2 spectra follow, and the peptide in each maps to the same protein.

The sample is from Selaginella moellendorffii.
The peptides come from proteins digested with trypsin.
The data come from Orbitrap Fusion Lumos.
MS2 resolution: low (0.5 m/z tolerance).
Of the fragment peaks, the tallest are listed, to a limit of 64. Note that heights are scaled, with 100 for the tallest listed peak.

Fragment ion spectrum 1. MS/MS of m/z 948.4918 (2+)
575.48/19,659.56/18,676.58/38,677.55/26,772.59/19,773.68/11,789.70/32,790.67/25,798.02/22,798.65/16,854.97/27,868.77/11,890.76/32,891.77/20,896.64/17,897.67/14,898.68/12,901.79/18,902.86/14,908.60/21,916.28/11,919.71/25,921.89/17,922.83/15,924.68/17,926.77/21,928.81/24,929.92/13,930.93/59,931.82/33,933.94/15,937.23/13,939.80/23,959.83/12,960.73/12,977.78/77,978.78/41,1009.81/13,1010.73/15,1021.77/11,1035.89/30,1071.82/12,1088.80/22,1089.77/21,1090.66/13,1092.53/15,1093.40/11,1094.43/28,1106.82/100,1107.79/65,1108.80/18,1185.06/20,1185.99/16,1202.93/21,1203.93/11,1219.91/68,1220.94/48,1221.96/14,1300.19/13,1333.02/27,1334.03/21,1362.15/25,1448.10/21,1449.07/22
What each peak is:
y4: 575.48
b6-H2O or y5-NH3: 659.56
y5: 676.58
b7-H2O or y6-NH3: 772.59
y6: 789.70
b7: 790.67
y7: 890.76
y7 iso1: 891.77
b8-H2O: 901.79
b8: 919.71
precursor-H2O++: 939.80
y8: 977.78
y8 iso1: 978.78
y9-H2O: 1088.80
y9: 1106.82
b11-H2O: 1202.93
b11-H2O iso1: 1203.93
y10: 1219.91
y11: 1333.02
y11 iso1: 1334.03
y12: 1448.10
y12 iso1: 1449.07
Assignment: TSLFDLLESTLTYQHK [almost certain]

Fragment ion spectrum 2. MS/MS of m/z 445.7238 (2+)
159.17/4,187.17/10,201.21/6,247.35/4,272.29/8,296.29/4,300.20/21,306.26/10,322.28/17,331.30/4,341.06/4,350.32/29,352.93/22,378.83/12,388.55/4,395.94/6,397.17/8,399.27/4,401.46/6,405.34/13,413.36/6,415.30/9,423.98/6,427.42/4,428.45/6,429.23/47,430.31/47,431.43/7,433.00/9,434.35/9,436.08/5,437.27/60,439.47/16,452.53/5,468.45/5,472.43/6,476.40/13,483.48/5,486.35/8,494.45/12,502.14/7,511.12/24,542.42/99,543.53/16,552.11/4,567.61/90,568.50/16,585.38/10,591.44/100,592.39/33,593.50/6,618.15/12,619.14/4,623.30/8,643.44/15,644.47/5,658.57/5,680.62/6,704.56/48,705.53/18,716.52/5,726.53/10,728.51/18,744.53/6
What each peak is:
a2: 159.17
b2: 187.17
a3: 272.29
y5++: 296.29
b3: 300.20
y2: 306.26
y6++: 352.93
y3: 405.34
b4: 415.30
y4: 476.40
b5: 486.35
b6: 585.38
y5: 591.44
y5 iso1: 592.39
y6: 704.56
y6 iso1: 705.53
b7: 716.52
Assignment: DAIDAVMR [almost certain]

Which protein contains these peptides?
NAD-dependent epimerase/dehydratase domain-containing protein (SELMODRAFT_134390, D8S9K9).

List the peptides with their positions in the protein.
DAIDAVMR (270-277), TSLFDLLESTLTYQHK (363-378).

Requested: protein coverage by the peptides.
Out of 395 residues, 24; that is 6%.